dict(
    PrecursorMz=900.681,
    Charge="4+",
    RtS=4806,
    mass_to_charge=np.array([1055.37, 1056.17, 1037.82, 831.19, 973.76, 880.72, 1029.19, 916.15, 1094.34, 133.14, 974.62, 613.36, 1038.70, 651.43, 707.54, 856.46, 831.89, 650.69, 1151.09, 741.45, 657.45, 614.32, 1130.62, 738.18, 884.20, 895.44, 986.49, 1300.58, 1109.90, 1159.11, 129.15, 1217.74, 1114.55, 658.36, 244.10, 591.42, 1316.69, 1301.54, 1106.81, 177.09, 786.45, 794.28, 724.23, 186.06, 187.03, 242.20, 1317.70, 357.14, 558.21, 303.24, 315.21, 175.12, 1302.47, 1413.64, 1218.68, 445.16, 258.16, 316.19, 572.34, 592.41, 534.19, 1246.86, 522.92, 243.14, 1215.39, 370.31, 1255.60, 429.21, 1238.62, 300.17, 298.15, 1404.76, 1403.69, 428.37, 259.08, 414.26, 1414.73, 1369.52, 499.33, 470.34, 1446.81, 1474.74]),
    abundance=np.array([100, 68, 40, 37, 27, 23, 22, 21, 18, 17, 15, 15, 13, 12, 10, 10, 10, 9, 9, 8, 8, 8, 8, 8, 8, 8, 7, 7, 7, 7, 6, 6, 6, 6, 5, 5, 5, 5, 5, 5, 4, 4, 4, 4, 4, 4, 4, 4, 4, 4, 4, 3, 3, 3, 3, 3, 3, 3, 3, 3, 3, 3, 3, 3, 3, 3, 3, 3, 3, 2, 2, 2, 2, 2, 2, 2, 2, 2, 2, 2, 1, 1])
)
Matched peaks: 175.12 (y1) | 303.24 (y2) | 657.45 (y5) | 786.45 (y6) | 1130.62 (y10) | 1217.74 (y11) | 1403.69 (y12) | 1474.74 (y13) | 738.18 (y13++) | 831.19 (y15++) | 880.72 (y16++) | 916.15 (y17++) | 973.76 (y18++) | 1037.82 (y19++) | 1094.34 (y20++) | 1215.39 (y22++) | 186.06 (b2) | 300.17 (b4) | 429.21 (b5) | 558.21 (b6) | 856.46 (b9) | 1114.55 (b11) | 1300.58 (b13) | 650.69 (b13++) | 1413.64 (b14) | 707.54 (b14++) | 1055.37 (b21-NH3++) | 1218.68 (y11 M+1) | 1301.54 (b13 M+1) | 1404.76 (y12 M+1) | 1414.73 (b14 M+1)
Match: GQGGEEKAVEEGELLQDAVGEAWSLGSSEPKEQR
Match confidence: 99%
Bonds covered: 22 of 33; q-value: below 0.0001; Stretches of unproven order: G1-Q2, K7-V9, G20-E21, L25-S28, P30-E32

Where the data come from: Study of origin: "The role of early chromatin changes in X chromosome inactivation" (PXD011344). Source species: Mus musculus. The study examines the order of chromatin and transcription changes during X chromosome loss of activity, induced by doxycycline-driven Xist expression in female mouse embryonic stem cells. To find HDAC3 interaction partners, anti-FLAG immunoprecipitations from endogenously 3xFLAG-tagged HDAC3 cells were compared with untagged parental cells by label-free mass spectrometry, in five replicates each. Peptides were generated by digestion with trypsin. MS/MS on Orbitrap Fusion, fragmentation by HCD. The fragment scans are low resolution (about ±0.5 m/z).